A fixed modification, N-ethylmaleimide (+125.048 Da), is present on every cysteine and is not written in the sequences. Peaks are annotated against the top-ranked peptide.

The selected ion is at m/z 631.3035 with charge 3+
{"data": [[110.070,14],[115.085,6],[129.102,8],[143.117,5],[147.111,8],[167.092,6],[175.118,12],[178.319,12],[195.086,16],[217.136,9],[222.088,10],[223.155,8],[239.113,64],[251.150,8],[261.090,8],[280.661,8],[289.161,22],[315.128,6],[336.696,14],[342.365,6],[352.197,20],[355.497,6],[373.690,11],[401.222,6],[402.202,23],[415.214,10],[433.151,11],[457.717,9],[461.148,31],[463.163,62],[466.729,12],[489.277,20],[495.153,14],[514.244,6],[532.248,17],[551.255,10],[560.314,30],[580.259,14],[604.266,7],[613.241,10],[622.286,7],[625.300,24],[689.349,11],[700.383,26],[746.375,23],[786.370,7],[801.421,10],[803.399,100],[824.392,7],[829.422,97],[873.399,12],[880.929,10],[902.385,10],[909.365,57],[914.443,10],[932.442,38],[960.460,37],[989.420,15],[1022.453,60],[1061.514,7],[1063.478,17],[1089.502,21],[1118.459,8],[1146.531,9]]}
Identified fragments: 147.111 [y1 +K], 489.277 [y4 +GRE], 560.314 [y5 +A], 280.661 [y5^2+], 689.349 [y6 +E], 746.375 [y7 +G], 373.690 [y7^2+], 803.399 [y8 +G], 402.202 [y8^2+], 932.442 [y9 +E], 466.729 [y9^2+], 1063.478 [y10 +M], 532.248 [y10^2+], 824.392 [y15^2+], 880.929 [y16^2+ +L], 700.383 [b6], 829.422 [b7 +E], 415.214 [b7^2+], 960.460 [b8 +M], 1089.502 [b9 +E], 1146.531 [b10 +G], 873.399 [b16^2+], 129.102 [y1-H2O], 786.370 [y8-NH3], 914.443 [y9-H2O], 457.717 [y9-H2O^2+], 217.136 [a2], 801.421 [a7], 1061.514 [a9], 625.300 [precursor-H2O^3+], 261.090 [int EM], 315.128 [int GGEA]
Ranked matches: {"MLREGLEMEGGEAGREK": 0.99}
Mods: none
Calculated monoisotopic mass: 1890.8928 Da
Order not fixed by the main ion series: R3-L6, G14-E16

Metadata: Species listed for the study: Yarrowia lipolytica and Rhodotorula toruloides. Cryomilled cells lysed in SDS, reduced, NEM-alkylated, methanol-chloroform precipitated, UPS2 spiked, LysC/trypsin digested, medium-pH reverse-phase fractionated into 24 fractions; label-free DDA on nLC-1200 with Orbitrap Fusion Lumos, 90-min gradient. Recorded for this sample: strain: IFO0880; material: cells; method: label-free data-dependent acquisition, Orbitrap Fusion Lumos. Cleaved with trypsin. Fragmentation: HCD.